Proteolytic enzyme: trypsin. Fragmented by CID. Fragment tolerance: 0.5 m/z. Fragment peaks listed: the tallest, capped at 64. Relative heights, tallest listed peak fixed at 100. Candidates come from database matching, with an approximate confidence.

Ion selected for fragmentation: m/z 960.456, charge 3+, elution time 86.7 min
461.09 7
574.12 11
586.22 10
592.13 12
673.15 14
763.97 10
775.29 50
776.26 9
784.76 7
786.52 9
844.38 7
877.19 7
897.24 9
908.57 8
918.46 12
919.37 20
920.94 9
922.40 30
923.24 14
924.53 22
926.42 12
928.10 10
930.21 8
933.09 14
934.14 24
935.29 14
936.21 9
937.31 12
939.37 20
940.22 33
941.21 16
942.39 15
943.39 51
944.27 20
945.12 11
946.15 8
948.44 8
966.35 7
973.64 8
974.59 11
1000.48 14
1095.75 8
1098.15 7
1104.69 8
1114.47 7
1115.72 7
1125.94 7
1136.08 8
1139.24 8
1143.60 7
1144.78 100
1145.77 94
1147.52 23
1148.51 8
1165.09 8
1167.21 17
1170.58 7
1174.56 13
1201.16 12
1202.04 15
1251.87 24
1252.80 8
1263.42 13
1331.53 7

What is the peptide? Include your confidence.
  (cam)-C(cam)C(cam)TLPEDQRLPC(cam)VEDYLSAILNR	0.90

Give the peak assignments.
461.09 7 b3-H2O
574.12 11 b4-H2O
586.22 10 y5
592.13 12 b4
673.15 14 n/a
763.97 10 n/a
775.29 50 y13 2+
776.26 9 n/a
784.76 7 n/a
786.52 9 y7
844.38 7 n/a
877.19 7 n/a
897.24 9 n/a
908.57 8 b14 2+
918.46 12 n/a
919.37 20 n/a
920.94 9 n/a
922.40 30 n/a
923.24 14 n/a
924.53 22 n/a
926.42 12 n/a
928.10 10 n/a
930.21 8 n/a
933.09 14 n/a
934.14 24 n/a
935.29 14 n/a
936.21 9 n/a
937.31 12 n/a
939.37 20 n/a
940.22 33 n/a
941.21 16 n/a
942.39 15 n/a
943.39 51 n/a
944.27 20 n/a
945.12 11 n/a
946.15 8 n/a
948.44 8 n/a
966.35 7 b15 2+
973.64 8 n/a
974.59 11 n/a
1000.48 14 n/a
1095.75 8 n/a
1098.15 7 n/a
1104.69 8 n/a
1114.47 7 n/a
1115.72 7 n/a
1125.94 7 n/a
1136.08 8 n/a
1139.24 8 n/a
1143.60 7 n/a
1144.78 100 y19 2+
1145.77 94 n/a
1147.52 23 b18 2+
1148.51 8 n/a
1165.09 8 n/a
1167.21 17 n/a
1170.58 7 n/a
1174.56 13 n/a
1201.16 12 y20 2+
1202.04 15 n/a
1251.87 24 y21 2+
1252.80 8 n/a
1263.42 13 n/a
1331.53 7 y22 2+

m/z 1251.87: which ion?
m/z 1251.87, ion y21 2+, the last 21 residues (TLPEDQRLPCVEDYLSAILNR), charge 2+.

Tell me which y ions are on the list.
y5, y7, y13, y19, y20, y21 and y22.

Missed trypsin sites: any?
n = 1; after R9.

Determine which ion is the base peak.
The ion at m/z 1144.78 is y19 2+, corresponding to the last 19 residues (PEDQRLPCVEDYLSAILNR), charge 2+.